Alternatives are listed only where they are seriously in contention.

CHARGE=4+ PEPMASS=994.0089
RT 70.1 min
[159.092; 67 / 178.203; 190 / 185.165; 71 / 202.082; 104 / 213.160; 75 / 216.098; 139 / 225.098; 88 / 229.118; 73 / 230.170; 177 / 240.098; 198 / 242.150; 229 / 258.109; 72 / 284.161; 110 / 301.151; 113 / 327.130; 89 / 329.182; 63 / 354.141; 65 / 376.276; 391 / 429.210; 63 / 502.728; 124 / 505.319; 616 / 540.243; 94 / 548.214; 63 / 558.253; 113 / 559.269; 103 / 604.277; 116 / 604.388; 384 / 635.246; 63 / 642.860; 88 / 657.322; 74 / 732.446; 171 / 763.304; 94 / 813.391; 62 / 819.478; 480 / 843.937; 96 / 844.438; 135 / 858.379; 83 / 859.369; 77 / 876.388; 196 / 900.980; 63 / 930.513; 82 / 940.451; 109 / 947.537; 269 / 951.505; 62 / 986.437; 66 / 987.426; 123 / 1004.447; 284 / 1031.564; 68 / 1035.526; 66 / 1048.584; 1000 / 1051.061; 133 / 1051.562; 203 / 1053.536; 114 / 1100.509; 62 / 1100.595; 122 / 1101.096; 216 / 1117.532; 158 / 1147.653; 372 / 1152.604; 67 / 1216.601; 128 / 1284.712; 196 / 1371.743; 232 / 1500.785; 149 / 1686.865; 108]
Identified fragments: 159.09 -> Imm-W, 185.17 -> LV-CO internal, 202.08 -> SN internal, 213.16 -> LV internal, 216.10 -> QS internal, 225.10 -> SH internal, 229.12 -> VE internal, 230.17 -> intact tag, 240.10 -> EQ-H2O internal, 242.15 -> b2, 258.11 -> EQ internal, 301.15 -> SNV internal, 329.18 -> b3, 354.14 -> ESH internal, 376.28 -> y1, 429.21 -> LWE internal, 505.32 -> y2, 604.28 -> b5, 604.39 -> y3, 642.86 -> y9²⁺, 732.45 -> y4, 819.48 -> y5, 843.94 -> y12²⁺, 844.44 -> y12²⁺ 13C, 858.38 -> b8-H2O, 859.37 -> b8-NH3, 876.39 -> b8, 930.51 -> y6-NH3, 940.45 -> b9-CH4SO, 947.54 -> y6, 986.44 -> b9-H2O, 987.43 -> b9-NH3, 1004.45 -> b9, 1031.56 -> y7-NH3, 1048.58 -> y7, 1051.06 -> y16²⁺, 1051.56 -> y16²⁺ 13C, 1053.54 -> b10-CH4SO, 1100.51 -> b10-NH3, 1100.60 -> y17²⁺, 1101.10 -> y17²⁺ 13C, 1117.53 -> b10, 1147.65 -> y8, 1152.60 -> b11-CH4SO, 1216.60 -> b11, 1284.71 -> y9, 1371.74 -> y10, 1500.79 -> y11, 1686.87 -> y12
Proposed peptide: LQSQM[Oxidation]SGQQLVEQSNVVLSTLWESHVTQSQVEK[TMT6plex], 99%
Formula: C167[13C]4H279N46[15N]O59S; Calculated mass: 3972.0102 Da; Bond coverage: 21 of 32; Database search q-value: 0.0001; Species: Mus musculus; Order taken from the database: L1-Q2, Q4-M5, S6-Q8, E12-V16, L18-L21

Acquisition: The sample analysed here came from Mus musculus. Recorded for this sample: run type: fraction series; material: liver; genotype: Hlcs floxed; time: 24 h fasted; tmt mix: eGFP-injected control and iCre-injected Hlcs liver knockout; fraction: 5. Proteolytic enzyme: trypsin. The fragmentation method was HCD, and the measurements were made on Orbitrap Fusion Lumos.